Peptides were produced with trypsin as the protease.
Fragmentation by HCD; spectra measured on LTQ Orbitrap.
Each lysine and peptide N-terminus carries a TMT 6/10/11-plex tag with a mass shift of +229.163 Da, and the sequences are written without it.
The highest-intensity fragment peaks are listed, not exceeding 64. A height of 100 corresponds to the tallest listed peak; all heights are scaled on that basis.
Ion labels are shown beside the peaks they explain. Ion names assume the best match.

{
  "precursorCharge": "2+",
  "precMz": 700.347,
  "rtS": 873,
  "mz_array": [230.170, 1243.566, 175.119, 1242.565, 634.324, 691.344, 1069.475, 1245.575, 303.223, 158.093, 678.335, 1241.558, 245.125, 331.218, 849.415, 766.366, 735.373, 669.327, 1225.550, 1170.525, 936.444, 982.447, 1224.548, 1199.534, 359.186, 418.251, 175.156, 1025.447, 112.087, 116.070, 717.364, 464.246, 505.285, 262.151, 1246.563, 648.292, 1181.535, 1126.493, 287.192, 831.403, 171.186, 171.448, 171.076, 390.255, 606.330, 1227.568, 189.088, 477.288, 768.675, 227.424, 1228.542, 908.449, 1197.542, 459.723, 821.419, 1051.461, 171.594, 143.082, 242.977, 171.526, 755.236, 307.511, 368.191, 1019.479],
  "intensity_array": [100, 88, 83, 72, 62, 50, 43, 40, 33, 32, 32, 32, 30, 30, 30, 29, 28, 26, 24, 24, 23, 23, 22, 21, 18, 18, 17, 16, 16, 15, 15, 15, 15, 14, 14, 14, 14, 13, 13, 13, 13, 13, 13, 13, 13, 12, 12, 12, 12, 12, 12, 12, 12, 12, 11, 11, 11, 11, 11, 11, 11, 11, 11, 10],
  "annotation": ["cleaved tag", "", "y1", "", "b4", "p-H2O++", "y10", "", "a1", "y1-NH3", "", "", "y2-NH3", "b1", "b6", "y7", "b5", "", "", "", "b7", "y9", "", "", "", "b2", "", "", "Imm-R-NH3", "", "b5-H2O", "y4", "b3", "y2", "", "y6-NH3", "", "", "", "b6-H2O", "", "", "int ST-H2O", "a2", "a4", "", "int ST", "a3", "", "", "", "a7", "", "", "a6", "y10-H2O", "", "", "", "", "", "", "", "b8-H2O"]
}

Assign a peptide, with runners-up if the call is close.
TSSETNSTTSR
Assignment confidence: confident, 99%
Next best: none found